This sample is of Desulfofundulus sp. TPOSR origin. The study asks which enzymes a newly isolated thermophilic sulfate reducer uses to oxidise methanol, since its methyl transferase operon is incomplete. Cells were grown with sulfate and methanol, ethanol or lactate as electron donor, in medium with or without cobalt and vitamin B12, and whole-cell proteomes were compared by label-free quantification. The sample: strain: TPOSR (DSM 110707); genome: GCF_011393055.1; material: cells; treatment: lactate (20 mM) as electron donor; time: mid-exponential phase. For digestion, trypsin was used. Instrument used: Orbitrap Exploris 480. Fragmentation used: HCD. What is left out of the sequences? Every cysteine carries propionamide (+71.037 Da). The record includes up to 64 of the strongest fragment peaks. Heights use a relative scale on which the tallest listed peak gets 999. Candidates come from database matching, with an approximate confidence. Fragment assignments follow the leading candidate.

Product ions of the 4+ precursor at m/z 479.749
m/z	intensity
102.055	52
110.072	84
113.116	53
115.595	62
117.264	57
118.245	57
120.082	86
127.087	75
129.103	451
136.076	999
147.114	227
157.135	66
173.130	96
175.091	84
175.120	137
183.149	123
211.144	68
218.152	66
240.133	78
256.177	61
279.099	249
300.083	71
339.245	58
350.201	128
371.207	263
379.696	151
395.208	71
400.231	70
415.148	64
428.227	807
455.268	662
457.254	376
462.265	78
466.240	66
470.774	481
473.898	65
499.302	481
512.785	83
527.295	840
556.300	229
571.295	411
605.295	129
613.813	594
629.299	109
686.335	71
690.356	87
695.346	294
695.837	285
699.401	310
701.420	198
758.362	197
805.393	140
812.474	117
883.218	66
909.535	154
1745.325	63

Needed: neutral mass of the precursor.
It comes to 1914.967 Da, via (m/z − 1.00728) × 4.

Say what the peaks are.
y1 at 175.120, y4 at 457.254, y5 at 571.295, y6 at 699.401, y6++ at 350.201, y7 at 812.474, y8 at 909.535, y8++ at 455.268, y9++ at 512.785, y10++ at 556.300, y11++ at 613.813, y12++ at 695.346, b2 at 256.177, b3 at 371.207, b4 at 428.227, b5 at 527.295, b6 at 690.356, b7 at 805.393, y11-NH3++ at 605.295, y12-H2O++ at 686.335, b2-NH3++ at 120.082, a4 at 400.231, a5 at 499.302, int. PL-CO at 183.149, int. PL at 211.144, int. YD at 279.099, int. DSDP at 415.148, immonium Y at 136.076

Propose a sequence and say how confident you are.
* RVN[Deamidated]GVYDSDPLKNPNAR (almost certain)

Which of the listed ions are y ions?
y1, y4, y5, y6, y7, y8, y9, y10, y11 and y12.

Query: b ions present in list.
b2, b3, b4, b5, b6 and b7.

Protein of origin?
Uridylate kinase (pyrH, A0A1M6B361, Desulfofundulus thermosubterraneus), residues 164 to 180.

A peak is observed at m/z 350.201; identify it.
mz=350.201; ion=y6++; description=the last 6 residues (KNPNAR), charge 2+